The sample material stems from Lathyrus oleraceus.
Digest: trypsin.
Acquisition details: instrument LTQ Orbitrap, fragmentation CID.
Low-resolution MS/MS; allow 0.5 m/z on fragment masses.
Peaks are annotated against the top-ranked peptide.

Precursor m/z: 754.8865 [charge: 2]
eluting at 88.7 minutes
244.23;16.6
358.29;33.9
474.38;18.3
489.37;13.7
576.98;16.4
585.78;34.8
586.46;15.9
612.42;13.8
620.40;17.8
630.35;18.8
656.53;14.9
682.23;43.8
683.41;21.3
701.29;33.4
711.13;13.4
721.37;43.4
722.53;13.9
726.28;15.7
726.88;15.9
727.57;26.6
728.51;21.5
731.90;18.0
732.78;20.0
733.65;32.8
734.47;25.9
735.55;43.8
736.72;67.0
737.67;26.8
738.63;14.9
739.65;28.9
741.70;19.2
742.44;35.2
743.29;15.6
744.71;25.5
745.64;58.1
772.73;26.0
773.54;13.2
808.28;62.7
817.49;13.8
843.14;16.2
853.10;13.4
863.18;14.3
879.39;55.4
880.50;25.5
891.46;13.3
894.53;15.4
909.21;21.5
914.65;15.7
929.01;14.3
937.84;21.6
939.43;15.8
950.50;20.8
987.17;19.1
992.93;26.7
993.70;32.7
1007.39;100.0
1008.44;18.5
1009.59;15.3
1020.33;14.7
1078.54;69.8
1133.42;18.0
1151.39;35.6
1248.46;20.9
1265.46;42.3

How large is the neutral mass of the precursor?
1507.758 Da, calculated as (m/z − 1.00728) × 2.

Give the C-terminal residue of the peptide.
K, that is, lysine.

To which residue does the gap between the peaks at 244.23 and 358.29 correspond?
The observed gap, 114.06, agrees with the residue mass of asparagine (N), 114.04.

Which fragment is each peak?
- 1007.39: y10
- 1078.54: y11
- 808.28: y7
- 745.64: precursor-H2O(2+)
- 879.39: y8
- 721.37: y6
- 1265.46: b13
- 1151.39: b12
- 358.29: y3
- 701.29: b8
- 880.50: y8 13C
- 1248.46: y13 or b13-NH3
- 950.50: y9
- 630.35: b7
- 1008.44: y10 13C
- 474.38: a5
- 1133.42: b12-H2O
- 620.40: y5
- 244.23: y2
- 1020.33: b11
- 722.53: y6 13C
- 612.42: b7-H2O
- 489.37: y4

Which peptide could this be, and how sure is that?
{"FIGIAGAASTMMNPK": "secure, 99%"}

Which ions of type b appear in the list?
b7, b8, b11, b12 and b13.

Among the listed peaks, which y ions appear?
y2, y3, y4, y5, y6, y7, y8, y9, y10 and y11.

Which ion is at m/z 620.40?
The peak at m/z 620.40 comes from y5, that is, the last 5 residues (MMNPK), charge 1+.